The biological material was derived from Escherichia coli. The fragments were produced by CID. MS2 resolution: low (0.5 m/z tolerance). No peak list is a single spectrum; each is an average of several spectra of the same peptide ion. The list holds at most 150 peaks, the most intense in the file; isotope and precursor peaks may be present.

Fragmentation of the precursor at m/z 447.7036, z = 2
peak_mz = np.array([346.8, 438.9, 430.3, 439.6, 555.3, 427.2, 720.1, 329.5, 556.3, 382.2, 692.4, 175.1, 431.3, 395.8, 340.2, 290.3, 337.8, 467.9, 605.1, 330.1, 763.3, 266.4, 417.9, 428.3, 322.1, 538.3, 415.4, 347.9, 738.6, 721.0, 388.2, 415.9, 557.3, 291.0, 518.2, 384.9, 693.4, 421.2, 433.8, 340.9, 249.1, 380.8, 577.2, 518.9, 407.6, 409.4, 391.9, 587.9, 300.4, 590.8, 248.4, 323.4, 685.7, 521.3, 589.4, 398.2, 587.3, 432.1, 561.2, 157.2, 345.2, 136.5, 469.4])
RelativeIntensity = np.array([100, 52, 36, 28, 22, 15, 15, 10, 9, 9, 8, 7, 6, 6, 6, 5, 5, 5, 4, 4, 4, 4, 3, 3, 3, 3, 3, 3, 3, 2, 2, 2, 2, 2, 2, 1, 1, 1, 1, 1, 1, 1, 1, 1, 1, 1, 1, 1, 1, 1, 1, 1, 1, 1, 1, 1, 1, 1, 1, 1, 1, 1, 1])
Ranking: {"MAHQHDR": 0.99}
PTMs: none; Chemical formula: C35H55N15O11S; Calculated mass: 893.3926 Da; Explained intensity: 70%; Bonds covered: 6 of 6; Residues whose order the peaks leave open: none
Assignments: 290.3: y2, 427.2: y3, 555.3: y4, 692.4: y5, 346.8: y5(2+), 763.3: y6, 382.2: y6(2+), 340.2: b3, 605.1: b5, 720.1: b6, 538.3: y4-NH3, 322.1: b3-H2O, 438.9: parent-H2O(2+), 439.6: parent-NH3(2+), 428.3: y3 13C, 556.3: y4 13C, 693.4: y5 13C, 721.0: b6 13C